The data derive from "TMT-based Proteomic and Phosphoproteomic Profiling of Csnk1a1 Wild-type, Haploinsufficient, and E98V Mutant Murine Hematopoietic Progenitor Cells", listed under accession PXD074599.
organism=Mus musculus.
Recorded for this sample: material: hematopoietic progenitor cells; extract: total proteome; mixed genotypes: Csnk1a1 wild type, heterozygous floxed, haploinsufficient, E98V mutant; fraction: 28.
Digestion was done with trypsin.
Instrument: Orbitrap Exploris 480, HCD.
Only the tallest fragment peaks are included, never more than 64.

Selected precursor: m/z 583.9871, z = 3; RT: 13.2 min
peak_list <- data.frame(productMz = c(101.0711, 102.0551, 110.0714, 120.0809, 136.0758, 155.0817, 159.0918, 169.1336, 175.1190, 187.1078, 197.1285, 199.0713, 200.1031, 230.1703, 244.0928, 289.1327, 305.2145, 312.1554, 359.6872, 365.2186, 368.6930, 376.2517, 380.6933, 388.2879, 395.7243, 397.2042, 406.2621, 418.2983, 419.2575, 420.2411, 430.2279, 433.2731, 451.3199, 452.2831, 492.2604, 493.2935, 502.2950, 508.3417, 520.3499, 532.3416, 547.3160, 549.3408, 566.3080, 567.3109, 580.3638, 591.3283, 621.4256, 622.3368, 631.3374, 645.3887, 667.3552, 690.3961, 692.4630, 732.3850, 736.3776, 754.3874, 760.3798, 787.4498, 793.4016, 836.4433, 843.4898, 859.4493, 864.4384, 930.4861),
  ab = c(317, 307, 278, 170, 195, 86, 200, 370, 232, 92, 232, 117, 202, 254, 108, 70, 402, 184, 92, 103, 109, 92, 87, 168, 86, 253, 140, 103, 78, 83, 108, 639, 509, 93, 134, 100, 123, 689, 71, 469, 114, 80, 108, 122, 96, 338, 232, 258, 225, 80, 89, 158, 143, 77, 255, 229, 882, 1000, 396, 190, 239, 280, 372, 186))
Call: (+304.21)-TSENGAVPVVSVMR, probability 99%
Chemical formula: C68[13C]7H129N19[15N]2O24S
Calculated mass: 1748.9416 Da
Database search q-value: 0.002
Assignments: imm E 102.0551; y1 175.1190; y2-NH3 289.1327; cleaved tag 305.2145; b1 406.2621; y4 492.2604; b2 493.2935; y5 591.3283; b3 622.3368; y6 690.3961; b4 736.3776; y7 787.4498; b5 793.4016; a6 836.4433; b6 864.4384